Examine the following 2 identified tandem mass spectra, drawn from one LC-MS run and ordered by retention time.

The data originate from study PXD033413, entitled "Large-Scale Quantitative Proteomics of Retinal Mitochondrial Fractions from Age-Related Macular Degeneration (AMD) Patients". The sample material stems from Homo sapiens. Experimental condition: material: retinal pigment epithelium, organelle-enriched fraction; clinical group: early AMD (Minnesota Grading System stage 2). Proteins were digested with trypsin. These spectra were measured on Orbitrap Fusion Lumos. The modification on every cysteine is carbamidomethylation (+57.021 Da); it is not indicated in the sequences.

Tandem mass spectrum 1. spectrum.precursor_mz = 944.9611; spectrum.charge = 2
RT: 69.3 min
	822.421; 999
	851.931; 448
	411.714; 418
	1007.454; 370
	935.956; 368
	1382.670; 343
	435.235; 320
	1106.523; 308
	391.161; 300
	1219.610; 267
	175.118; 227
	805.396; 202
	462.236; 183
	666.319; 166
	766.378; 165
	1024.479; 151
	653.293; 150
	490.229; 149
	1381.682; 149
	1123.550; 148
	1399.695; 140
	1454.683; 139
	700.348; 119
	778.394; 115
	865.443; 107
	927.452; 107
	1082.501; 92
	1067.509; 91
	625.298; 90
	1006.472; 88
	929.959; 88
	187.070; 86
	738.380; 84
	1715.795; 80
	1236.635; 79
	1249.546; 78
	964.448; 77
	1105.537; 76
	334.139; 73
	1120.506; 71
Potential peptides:
1. GEFGVYLVSDGSSRPYR	99%
Fragment matches: y7 at 822.42, y15(2+) at 851.93, y9-17 at 1007.45, prec-18(2+) at 935.96, y12-17 at 1382.67, y3 at 435.24, b11-18 at 1106.52, b4 at 391.16, y11-17 at 1219.61, y1 at 175.12, y7-17 at 805.40, a5 at 462.24, b7 at 766.38, y9 at 1024.48, b6 at 653.29, b5 at 490.23, y12-18 at 1381.68, y10 at 1123.55, y12 at 1399.70, b14 at 1454.68, y12(2+) at 700.35, y14(2+) at 778.39, b8 at 865.44, b10 at 1067.51, a6 at 625.30, y9-18 at 1006.47, b2 at 187.07, a7 at 738.38, y11 at 1236.64, y10-18 at 1105.54, b3 at 334.14

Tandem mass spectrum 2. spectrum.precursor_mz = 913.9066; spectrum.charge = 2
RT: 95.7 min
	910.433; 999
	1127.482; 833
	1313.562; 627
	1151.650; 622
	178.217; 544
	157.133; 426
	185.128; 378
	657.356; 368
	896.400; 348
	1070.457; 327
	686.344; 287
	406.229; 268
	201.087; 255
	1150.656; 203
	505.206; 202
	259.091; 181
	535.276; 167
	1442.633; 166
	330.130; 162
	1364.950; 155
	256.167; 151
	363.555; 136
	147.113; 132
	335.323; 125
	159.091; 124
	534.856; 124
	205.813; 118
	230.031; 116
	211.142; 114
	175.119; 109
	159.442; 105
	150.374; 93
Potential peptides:
1. ALAEEWGCPFMETSAK	99%
Fragment matches: y8 at 910.43, y10 at 1127.48, y11 at 1313.56, a2 at 157.13, b2 at 185.13, y9 at 1070.46, y4 at 406.23, internal AE at 201.09, internal EE at 259.09, y5 at 535.28, y12 at 1442.63, internal AEE at 330.13, b3 at 256.17, y1 at 147.11, immonium W at 159.09